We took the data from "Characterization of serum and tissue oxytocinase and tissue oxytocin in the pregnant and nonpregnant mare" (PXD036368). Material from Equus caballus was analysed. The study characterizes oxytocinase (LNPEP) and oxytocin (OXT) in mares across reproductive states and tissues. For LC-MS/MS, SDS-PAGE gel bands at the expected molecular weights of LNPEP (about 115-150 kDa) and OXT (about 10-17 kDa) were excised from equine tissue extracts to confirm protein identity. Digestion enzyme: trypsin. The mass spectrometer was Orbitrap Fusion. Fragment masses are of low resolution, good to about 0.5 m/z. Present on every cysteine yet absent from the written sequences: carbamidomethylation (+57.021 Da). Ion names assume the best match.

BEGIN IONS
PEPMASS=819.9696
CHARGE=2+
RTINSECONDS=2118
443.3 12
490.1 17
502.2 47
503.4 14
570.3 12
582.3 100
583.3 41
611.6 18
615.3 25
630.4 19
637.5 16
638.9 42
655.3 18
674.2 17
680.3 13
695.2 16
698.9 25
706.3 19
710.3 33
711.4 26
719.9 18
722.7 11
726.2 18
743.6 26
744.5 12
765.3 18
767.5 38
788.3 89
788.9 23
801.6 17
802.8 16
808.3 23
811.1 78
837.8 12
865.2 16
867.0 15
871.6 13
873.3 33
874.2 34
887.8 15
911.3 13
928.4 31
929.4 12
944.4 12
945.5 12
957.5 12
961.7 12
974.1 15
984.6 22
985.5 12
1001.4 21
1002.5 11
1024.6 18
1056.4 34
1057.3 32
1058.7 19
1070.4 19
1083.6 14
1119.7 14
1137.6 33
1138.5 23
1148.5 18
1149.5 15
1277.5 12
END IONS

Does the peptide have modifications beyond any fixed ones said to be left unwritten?
Modifications to report: none.

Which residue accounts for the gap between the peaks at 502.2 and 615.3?
Peak-to-peak difference 113.1; matches leucine or isoleucine (L/I), residue mass 113.1.

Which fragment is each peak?
- y4, 502.2
- y5 +L, 615.3
- y7 +QK, 871.6
- y8 +I, 984.6
- y9 +V, 1083.6
- y12^2 +LAE, 698.9
- b6, 655.3
- b9 +IQK, 1024.6
- b10 +L, 1137.6
- b10-H2O, 1119.7
- precursor-H2O^2, 811.1
- y4 13C, 503.4
- y8 13C, 985.5
- b10 13C, 1138.5

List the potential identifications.
EILAEVIQKLPEEK - 99%

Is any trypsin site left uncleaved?
Missed after K9; count 1.